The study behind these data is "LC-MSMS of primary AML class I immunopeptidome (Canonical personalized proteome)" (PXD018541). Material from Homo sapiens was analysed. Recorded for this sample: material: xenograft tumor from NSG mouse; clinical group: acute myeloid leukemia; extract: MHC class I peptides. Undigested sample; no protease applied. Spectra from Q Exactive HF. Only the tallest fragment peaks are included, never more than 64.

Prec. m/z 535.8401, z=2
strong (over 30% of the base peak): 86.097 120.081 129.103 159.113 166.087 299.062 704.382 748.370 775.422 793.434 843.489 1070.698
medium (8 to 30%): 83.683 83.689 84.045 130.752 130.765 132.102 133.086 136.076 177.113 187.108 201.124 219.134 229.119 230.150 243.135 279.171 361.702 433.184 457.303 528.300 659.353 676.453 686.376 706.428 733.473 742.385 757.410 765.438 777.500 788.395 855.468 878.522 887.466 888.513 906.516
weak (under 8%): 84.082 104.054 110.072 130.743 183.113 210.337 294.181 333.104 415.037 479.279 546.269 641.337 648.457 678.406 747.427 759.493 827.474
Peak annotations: imm(K-NH3) 84.082, imm(L/I) 86.097, imm(F) 120.081, y1 166.087, y2 294.181, a6 648.457, b6 676.453, b7-H2O 759.493, b7 777.500
Candidate peptides:
1. VRLPPITKF: fairly confident, 90%
Mods: none
Elemental formula: C52H87N13O11
Theoretical neutral mass: 1069.6648 Da
Precursor mass error: +0.8 ppm
Share of listed intensity explained: 20%
Bond coverage: 3 of 8
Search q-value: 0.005
From protein: WD repeat-containing protein 36 (WDR36, Q8NI36)
Taxon: Homo sapiens
Neutral mass: 1069.666 Da
Stretches of unproven order: V1-I6